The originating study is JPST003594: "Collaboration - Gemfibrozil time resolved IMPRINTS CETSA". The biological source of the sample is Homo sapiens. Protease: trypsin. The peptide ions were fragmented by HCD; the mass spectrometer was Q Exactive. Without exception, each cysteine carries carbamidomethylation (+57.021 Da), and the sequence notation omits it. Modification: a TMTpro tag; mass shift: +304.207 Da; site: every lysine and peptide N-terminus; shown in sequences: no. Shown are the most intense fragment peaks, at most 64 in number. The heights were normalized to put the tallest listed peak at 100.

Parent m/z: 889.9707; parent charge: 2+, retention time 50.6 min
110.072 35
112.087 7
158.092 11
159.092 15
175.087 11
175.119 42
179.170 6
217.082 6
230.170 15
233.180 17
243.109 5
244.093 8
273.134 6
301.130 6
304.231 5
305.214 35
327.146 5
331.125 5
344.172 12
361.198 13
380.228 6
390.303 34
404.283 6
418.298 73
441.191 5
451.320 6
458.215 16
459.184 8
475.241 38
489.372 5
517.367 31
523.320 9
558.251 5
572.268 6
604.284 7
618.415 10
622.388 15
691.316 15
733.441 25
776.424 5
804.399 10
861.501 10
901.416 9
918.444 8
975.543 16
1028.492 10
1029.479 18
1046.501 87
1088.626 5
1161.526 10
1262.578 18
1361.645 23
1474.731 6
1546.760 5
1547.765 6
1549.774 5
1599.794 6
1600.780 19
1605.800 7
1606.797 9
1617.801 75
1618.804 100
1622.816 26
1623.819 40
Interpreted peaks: {"immonium R-NH3": 112.087, "y(1)-NH3": 158.092, "immonium W": 159.092, "y(1)": 175.119, "internal TD": 217.082, "internal QN": 243.109, "internal DQ": 244.093, "internal NW-CO": 273.134, "internal NW": 301.130, "intact tag": 305.214, "internal SEN": 331.125, "y(2)-NH3": 344.172, "y(2)": 361.198, "a(1)": 390.303, "b(1)": 418.298, "y(3)-NH3": 458.215, "internal TDQN": 459.184, "y(3)": 475.241, "a(2)": 489.372, "b(2)": 517.367, "y(9)-H2O^2+": 572.268, "y(4)": 604.284, "b(3)": 618.415, "y(5)": 691.316, "b(4)": 733.441, "y(6)": 804.399, "b(5)": 861.501, "y(7)-NH3": 901.416, "y(7)": 918.444, "b(6)": 975.543, "y(8)-H2O": 1028.492, "y(8)-NH3": 1029.479, "y(8)": 1046.501, "b(7)": 1088.626, "y(9)": 1161.526, "y(10)": 1262.578, "y(11)": 1361.645}
ID: LVTDQNISENWR
Estimated confidence: 99%
Other candidates: none
Precursor error: -0.8 ppm
Bonds covered: 11 of 11
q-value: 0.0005
Observed mass: 1777.927 Da